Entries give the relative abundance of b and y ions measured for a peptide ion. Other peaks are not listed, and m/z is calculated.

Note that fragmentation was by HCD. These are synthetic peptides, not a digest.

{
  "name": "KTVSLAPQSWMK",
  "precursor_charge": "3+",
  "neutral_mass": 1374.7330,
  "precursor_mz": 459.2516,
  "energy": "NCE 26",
  "mz_values": [147.113, 278.153, 300.689, 388.692, 416.250, 424.210, 464.233, 529.334, 551.265, 600.372, 679.323, 776.376, 847.413],
  "intensity_values": [50, 50, 10, 999, 80, 40, 30, 579, 190, 310, 140, 699, 20],
  "annotation": ["y1", "y2", "b6 2+", "y6 2+", "b4", "y7 2+", "y3", "b5", "y4", "b6", "y5", "y6", "y7"]
}

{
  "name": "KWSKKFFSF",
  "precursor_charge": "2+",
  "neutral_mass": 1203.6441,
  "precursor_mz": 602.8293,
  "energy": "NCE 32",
  "mz_values": [166.086, 253.118, 315.182, 476.774, 520.290, 530.309, 538.782, 675.350, 803.445, 805.472, 890.477, 952.540, 1076.556],
  "intensity_values": [714, 734, 224, 306, 387, 245, 224, 387, 184, 143, 999, 326, 673],
  "annotation": ["y1", "y2", "b2", "b7 2+", "b8 2+", "b4", "y8 2+", "y5", "y6", "b6", "y7", "b7", "y8"]
}

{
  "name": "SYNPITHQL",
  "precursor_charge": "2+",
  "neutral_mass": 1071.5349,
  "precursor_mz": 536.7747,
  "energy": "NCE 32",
  "mz_values": [132.102, 251.103, 260.160, 354.706, 365.146, 397.219, 411.727, 498.267, 611.351, 708.404, 822.447],
  "intensity_values": [100, 460, 100, 270, 90, 350, 60, 380, 110, 999, 350],
  "annotation": ["y1", "b2", "y2", "y6 2+", "b3", "y3", "y7 2+", "y4", "y5", "y6", "y7"]
}

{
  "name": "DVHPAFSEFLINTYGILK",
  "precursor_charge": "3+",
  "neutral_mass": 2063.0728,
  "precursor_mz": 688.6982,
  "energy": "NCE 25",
  "mz_values": [147.113, 260.197, 352.162, 373.281, 404.732, 430.302, 442.201, 461.274, 515.735, 517.816, 520.251, 572.277, 591.350, 593.366, 628.819, 667.320, 694.413, 736.364, 754.352, 808.456, 846.407, 883.394, 921.540, 1030.463, 1034.625, 1143.547, 1181.693, 1256.631],
  "intensity_values": [60, 100, 50, 20, 20, 100, 40, 100, 210, 30, 10, 240, 20, 170, 40, 70, 220, 80, 40, 999, 20, 529, 649, 729, 140, 559, 40, 50],
  "annotation": ["y1", "y2", "b3", "y3", "y7 2+", "y4", "b8 2+", "y8 2+", "b9 2+", "y9 2+", "b5", "b10 2+", "y10 2+", "y5", "b11 2+", "b6", "y6", "b13 2+", "b7", "y7", "b15 2+", "b8", "y8", "b9", "y9", "b10", "y10", "b11"]
}

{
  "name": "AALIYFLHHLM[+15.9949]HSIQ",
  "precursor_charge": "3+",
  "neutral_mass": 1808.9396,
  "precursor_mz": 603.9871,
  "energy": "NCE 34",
  "mz_values": [143.081, 147.076, 256.166, 260.160, 347.193, 369.250, 441.219, 484.251, 509.748, 532.313, 566.290, 631.287, 639.824, 663.855, 721.356, 732.384, 744.371, 775.900, 777.898, 834.440, 869.958, 881.430, 929.524, 1018.489, 1066.583, 1131.573, 1278.641],
  "intensity_values": [519, 999, 949, 310, 50, 80, 30, 240, 120, 20, 130, 100, 480, 120, 629, 30, 90, 20, 340, 90, 30, 180, 20, 120, 20, 50, 50],
  "annotation": ["b2", "y1", "b3", "y2", "y3", "b4", "y7 2+", "y4", "y8 2+", "b5", "y9 2+", "y5", "y10 2+", "b11 2+", "y11 2+", "b12 2+", "y6", "b13 2+", "y12 2+", "y13 2+", "y14 2+", "y7", "b8", "y8", "b9", "y9", "y10"]
}

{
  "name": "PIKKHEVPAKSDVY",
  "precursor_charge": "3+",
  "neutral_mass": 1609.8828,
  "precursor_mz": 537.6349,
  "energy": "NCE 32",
  "mz_values": [182.081, 211.144, 281.150, 302.700, 339.239, 367.221, 390.200, 416.756, 465.282, 467.334, 500.801, 564.848, 572.785, 608.364, 611.304, 636.833, 665.878, 682.341, 700.880, 715.412, 733.436, 757.422, 779.393, 832.504, 878.462, 1007.504, 1144.563],
  "intensity_values": [669, 120, 70, 20, 40, 190, 480, 969, 30, 50, 40, 60, 50, 60, 90, 60, 240, 70, 320, 250, 60, 190, 999, 180, 80, 40, 20],
  "annotation": ["y1", "b2", "y2", "b5 2+", "b3", "b6 2+", "y7 2+", "b7 2+", "b8 2+", "b4", "b9 2+", "b10 2+", "y10 2+", "b11 2+", "y5", "y11 2+", "b12 2+", "y6", "y12 2+", "b13 2+", "b6", "y13 2+", "y7", "b7", "y8", "y9", "y10"]
}

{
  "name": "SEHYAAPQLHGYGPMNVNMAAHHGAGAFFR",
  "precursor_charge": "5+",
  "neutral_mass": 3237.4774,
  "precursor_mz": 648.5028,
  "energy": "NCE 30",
  "mz_values": [175.119, 322.187, 354.141, 424.873, 431.720, 442.698, 500.249, 517.204, 535.768, 567.770, 571.286, 588.241, 636.806, 659.278, 668.352, 677.812, 693.828, 706.323, 725.373, 743.362, 754.849, 800.383, 820.370, 862.432, 877.391, 997.474, 999.491, 1070.528],
  "intensity_values": [60, 20, 150, 20, 150, 20, 150, 110, 110, 20, 290, 110, 270, 190, 30, 110, 519, 999, 340, 120, 70, 70, 310, 310, 360, 30, 70, 20],
  "annotation": ["y1", "y2", "b3", "y12 3+", "y8 2+", "b8 2+", "y9 2+", "b4", "y10 2+", "b10 2+", "y11 2+", "b5", "y12 2+", "b6", "y6", "b12 2+", "y13 2+", "b13 2+", "y7", "y14 2+", "b14 2+", "y15 2+", "b15 2+", "y8", "b16 2+", "b9", "y9", "y10"]
}

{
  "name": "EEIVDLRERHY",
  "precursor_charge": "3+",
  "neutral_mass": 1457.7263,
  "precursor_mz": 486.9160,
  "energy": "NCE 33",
  "mz_values": [182.081, 259.092, 319.140, 372.177, 380.696, 437.238, 475.241, 494.752, 544.286, 600.828, 604.284, 665.349],
  "intensity_values": [40, 60, 60, 10, 20, 979, 30, 669, 999, 829, 20, 100],
  "annotation": ["y1", "b2", "y2", "b3", "y5 2+", "y6 2+", "y3", "y7 2+", "y8 2+", "y9 2+", "y4", "y10 2+"]
}

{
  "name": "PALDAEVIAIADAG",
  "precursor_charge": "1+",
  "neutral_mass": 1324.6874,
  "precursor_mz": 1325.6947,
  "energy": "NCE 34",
  "mz_values": [169.097, 282.181, 397.208, 468.245, 597.288, 696.356, 809.440, 880.477],
  "intensity_values": [230, 280, 859, 380, 999, 859, 250, 260],
  "annotation": ["b2", "b3", "b4", "b5", "b6", "b7", "b8", "b9"]
}